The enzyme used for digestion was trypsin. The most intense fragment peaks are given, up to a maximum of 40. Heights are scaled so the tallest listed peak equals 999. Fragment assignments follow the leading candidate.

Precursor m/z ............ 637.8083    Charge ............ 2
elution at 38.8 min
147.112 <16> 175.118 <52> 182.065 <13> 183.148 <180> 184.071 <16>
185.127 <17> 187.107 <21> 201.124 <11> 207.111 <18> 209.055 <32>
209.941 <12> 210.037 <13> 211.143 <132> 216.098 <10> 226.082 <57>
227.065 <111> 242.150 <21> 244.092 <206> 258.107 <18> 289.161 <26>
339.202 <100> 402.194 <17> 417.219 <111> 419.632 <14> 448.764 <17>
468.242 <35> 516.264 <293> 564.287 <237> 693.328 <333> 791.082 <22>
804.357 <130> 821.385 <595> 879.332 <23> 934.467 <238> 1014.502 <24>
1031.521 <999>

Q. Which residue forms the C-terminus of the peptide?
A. Arginine (R)

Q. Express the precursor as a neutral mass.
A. 1273.602 Da, the result of (m/z minus 1.00728) times 2.

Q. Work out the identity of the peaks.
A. 175.118 y1 +R, 289.161 y2 +N, 417.219 y4 +GA, 564.287 y5 +F, 693.328 y6 +E, 821.385 y7 +Q, 934.467 y8 +L, 1031.521 y9 +P, 516.264 y9^2+, 244.092 b2 +DQ, 804.357 y7-NH3, 402.194 y7-H2O^2+, 1014.502 y9-NH3, 226.082 b2-H2O, 227.065 b2-NH3, 216.098 a2, 183.148 int(PL-CO), 211.143 int(PL), 242.150 int(LQ), 258.107 int(QE), 339.202 int(QPL), 468.242 int(PLQE)

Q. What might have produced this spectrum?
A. DQPLQEFGANR
P(correct): 99%

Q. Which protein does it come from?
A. Uncharacterized protein (At3g45630, A0A654FD35), residues 710 to 720 (other genes whose proteins hold it: 1).

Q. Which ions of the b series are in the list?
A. b2.